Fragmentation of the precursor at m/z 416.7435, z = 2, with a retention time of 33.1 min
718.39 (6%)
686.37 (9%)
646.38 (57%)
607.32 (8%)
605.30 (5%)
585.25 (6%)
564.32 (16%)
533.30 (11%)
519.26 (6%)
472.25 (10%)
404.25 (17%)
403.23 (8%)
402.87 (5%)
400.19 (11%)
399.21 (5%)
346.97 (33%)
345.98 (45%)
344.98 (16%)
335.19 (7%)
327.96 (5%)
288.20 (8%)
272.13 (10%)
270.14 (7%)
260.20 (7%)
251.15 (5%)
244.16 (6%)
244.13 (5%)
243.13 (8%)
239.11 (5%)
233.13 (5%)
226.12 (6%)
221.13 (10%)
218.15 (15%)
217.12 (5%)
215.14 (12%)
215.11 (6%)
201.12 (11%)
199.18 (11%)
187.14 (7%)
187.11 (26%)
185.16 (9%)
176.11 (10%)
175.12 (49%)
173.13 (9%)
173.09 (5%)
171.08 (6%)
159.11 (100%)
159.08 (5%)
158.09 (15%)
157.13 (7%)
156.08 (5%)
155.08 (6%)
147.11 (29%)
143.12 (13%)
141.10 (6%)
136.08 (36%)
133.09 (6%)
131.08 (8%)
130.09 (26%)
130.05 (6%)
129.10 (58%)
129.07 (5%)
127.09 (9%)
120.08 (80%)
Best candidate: SVLESGLK
P(correct): 98%
Mods: none
Intensity explained: 35%
Backbone bonds with an ion: 5 of 7
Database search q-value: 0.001
Peak assignments:
129.10,y1-H2O
130.09,y1-NH3
147.11,y1
159.11,a2
187.11,b2
260.20,y2
404.25,y4
533.30,y5
646.38,y6
686.37,b7

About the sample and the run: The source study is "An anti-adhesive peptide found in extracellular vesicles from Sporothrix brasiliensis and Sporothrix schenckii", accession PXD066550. This sample is of Sporothrix sp. origin. Proteins were proteolysed with trypsin. Data were collected with HCD fragmentation on Orbitrap Exploris 480.